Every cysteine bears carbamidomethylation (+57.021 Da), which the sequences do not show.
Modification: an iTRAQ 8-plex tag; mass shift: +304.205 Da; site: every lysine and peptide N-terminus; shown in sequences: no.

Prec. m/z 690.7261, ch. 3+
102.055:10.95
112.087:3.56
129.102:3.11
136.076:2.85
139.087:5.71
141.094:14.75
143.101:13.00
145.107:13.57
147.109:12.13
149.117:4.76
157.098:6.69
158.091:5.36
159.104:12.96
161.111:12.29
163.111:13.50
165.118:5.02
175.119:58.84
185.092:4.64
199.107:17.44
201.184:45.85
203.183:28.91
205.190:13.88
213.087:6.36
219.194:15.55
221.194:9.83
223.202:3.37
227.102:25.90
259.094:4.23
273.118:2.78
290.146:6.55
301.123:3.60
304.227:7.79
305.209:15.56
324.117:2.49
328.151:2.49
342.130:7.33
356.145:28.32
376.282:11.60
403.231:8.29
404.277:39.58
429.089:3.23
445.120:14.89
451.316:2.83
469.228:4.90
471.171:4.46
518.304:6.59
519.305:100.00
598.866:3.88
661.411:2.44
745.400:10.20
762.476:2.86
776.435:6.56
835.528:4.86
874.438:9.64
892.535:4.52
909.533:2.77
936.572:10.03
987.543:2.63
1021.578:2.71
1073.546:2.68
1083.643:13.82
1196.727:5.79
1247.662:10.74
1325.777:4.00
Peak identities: 175.12 y_1, 290.15 y_2, 403.23 y_3, 835.53 y_4, 936.57 y_5, 1083.64 y_6, 1196.73 y_7, 598.87 y_7^2+, 1325.78 y_8, 776.44 y_10^2+, 404.28 b_1, 519.31 b_2, 745.40 b_4, 874.44 b_5, 987.54 b_6, 158.09 y_1-NH3, 273.12 y_2-NH3, 376.28 a_1, 185.09 int. DP-CO, 199.11 int. PE-CO, 213.09 int. DP, 227.10 int. PE, 259.09 int. EE, 324.12 int. DPE-H2O, 342.13 int. DPE, 356.15 int. PEE, 469.23 int. PEEL, 471.17 int. DPEE, 661.41 int. KLD, 102.06 Imm-E, 112.09 Imm-R-NH3, 305.21 cleaved tag
Leading candidate: VDPEELFTKLDR
Estimated probability: 0.99
Elemental formula: C79[13C]14H152N22[15N]2O28
Calculated mass: 2069.1618 Da
Mass error: -2.6 ppm
Matched intensity: 59%
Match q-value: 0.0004
Precursor neutral mass: 2069.156 Da

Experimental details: Organism of origin: Rattus rattus. Sample details: material: INS-1E insulinoma cells; strain: INS-1E. Proteolysis: trypsin. Instrument and fragmentation method: LTQ Orbitrap Velos, HCD.